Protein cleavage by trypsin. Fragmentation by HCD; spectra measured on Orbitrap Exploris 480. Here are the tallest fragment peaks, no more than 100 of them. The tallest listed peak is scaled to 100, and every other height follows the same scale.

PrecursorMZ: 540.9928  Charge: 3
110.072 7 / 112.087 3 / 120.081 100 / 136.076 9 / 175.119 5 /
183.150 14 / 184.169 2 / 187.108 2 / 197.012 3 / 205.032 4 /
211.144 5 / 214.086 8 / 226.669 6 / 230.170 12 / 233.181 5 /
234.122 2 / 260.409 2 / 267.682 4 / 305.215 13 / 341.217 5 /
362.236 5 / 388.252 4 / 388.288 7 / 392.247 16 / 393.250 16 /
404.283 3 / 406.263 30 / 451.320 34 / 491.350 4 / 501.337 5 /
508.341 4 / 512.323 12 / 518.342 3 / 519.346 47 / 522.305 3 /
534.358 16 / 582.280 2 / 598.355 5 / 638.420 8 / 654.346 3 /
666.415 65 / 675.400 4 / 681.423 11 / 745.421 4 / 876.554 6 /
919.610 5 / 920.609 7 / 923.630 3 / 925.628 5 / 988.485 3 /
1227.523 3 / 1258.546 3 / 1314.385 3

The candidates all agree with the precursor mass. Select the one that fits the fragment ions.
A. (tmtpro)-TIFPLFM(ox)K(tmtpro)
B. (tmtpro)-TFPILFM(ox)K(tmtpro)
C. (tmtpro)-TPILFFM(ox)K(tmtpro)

Option A.

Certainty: 0.99
Ions assigned: 451.320 y(1) +K(tmtpro), 598.355 y(2) +M(ox), 745.421 y(3) +F, 406.263 b(1) +(tmtpro)-T, 519.346 b(2) +I, 666.415 b(3) +F, 876.554 b(5) +PL, 534.358 y(2)-64, 681.423 y(3)-64, 501.337 b(2)-18, 491.350 a(2), 638.420 a(3), 183.150 internal-PL-28, 211.144 internal-PL, 120.081 imm(F), 305.215 cleaved tag